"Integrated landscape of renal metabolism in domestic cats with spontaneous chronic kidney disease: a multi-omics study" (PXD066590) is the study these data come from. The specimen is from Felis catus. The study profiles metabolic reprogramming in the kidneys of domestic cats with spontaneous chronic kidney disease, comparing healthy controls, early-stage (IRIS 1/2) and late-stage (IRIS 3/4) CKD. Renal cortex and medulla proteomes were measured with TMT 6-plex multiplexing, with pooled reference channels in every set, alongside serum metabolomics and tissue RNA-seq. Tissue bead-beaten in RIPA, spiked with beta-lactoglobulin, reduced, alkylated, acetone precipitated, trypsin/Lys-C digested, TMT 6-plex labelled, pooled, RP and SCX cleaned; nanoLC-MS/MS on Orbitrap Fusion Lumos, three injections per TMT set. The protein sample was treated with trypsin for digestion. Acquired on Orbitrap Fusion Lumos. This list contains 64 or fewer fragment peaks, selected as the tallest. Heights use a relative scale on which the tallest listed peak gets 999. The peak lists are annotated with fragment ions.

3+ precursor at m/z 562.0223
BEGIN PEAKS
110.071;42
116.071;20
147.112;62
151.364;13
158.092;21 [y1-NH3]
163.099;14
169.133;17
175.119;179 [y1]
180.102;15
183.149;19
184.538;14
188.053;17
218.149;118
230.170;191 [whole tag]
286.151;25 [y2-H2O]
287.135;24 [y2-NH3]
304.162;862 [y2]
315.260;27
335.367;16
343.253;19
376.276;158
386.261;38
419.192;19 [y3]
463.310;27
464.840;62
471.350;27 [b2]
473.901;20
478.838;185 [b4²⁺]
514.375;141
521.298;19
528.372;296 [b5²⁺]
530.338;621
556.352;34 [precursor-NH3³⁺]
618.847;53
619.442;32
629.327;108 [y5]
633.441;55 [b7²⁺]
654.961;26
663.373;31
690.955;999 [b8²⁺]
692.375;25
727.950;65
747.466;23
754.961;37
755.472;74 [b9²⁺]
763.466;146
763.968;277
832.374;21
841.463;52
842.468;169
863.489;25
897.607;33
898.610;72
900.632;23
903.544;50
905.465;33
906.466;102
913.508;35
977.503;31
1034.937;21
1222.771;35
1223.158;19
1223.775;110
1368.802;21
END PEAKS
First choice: LK(+229.16)QK(+229.16)VPIDER [99%]
Formula: C70[13C]8H136N18[15N]2O20; Theoretical neutral mass: 1683.0449 Da; Share of listed intensity explained: 50%; Measured neutral mass: 1683.045 Da; Residues whose order the peaks leave open: L1-K2, Q3-K4, P6-I7